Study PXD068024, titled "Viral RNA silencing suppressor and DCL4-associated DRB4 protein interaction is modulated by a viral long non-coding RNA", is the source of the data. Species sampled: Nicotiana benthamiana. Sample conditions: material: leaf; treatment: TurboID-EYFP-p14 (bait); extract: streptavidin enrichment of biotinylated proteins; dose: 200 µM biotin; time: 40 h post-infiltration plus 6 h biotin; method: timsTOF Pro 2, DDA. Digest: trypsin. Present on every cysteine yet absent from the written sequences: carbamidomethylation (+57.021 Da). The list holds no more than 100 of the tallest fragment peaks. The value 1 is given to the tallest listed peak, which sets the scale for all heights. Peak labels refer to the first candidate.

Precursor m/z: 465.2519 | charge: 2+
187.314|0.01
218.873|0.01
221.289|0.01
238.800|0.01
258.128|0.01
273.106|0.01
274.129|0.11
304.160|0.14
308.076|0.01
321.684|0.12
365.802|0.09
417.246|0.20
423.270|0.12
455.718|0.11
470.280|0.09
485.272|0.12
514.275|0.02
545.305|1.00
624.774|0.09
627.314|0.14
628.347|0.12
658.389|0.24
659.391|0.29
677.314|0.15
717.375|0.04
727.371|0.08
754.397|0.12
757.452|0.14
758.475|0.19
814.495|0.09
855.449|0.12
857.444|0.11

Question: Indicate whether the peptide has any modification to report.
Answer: No, nothing to report.

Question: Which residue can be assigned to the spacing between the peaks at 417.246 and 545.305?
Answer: Gap: 128.059 | Match: glutamine (Q) | Residue mass: 128.059

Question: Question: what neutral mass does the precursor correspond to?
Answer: 928.489 Da; that is (m/z − 1.00728) times 2.

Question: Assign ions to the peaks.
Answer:
304.160 → y2 +ER
417.246 → y3 +L
545.305 → y4 +Q
658.389 → y5 +L
757.452 → y6 +V

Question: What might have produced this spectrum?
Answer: GDVLQLER (high)